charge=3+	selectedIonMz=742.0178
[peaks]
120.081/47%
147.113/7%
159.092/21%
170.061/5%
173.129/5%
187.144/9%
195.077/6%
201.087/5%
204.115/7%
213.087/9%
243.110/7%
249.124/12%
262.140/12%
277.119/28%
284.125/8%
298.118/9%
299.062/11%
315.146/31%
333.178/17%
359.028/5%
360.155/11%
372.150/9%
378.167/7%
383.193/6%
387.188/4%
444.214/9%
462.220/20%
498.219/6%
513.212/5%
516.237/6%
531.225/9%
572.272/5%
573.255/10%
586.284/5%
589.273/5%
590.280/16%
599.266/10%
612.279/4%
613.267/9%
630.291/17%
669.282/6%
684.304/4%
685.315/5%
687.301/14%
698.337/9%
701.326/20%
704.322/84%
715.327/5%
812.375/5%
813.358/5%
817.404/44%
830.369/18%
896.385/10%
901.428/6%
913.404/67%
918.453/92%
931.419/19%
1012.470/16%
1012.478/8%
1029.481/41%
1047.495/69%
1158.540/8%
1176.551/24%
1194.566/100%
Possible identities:
1) WQSEVAETVFETINQEADK - high
Modifications: none; Calculated mass: 2223.0332 Da; Intensity explained: 86%; Observed mass: 2223.032 Da
Annotation: y10 = 1194.566, y8 = 918.453, y6 = 704.322, y9 = 1047.495, b8-H2O = 913.404, imm. F = 120.081, y7 = 817.404, y9-H2O = 1029.481, b2 = 315.146, internal FE = 277.119, y10-H2O = 1176.551, imm. W = 159.092, y4 = 462.220, b6 = 701.326, b8 = 931.419, b7 = 830.369, b5 = 630.291, y3 = 333.178, y5 = 590.280, b9-H2O = 1012.470, y6-NH3 = 687.301, internal FE-CO = 249.124, y2 = 262.140, internal FET-H2O = 360.155, y5-NH3 = 573.255, y4-H2O = 444.214, b5-NH3 = 613.267, b4 = 531.225, b2-NH3 = 298.118, internal NQE = 372.150, internal NQ = 243.110, internal FET = 378.167, y1 = 147.113, y8-NH3 = 901.428, y5-H2O = 572.272, b4-H2O = 513.212, internal AE = 201.087, y10-NH3++ = 589.273, b5-H2O = 612.279, b6-NH3 = 684.304, internal SEVA = 387.188

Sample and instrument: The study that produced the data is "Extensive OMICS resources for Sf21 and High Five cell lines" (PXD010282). Organisms in this study: Spodoptera frugiperda and Trichoplusia ni. Sample conditions: strain: High Five; material: cells; extract: tryptic peptides, high pH reversed-phase prefractionated; method: MaxQuant Andromeda peak list, HCD FTMS. Digestion enzyme: trypsin. Fragments with a clear isotope pattern were recalculated as singly charged ions.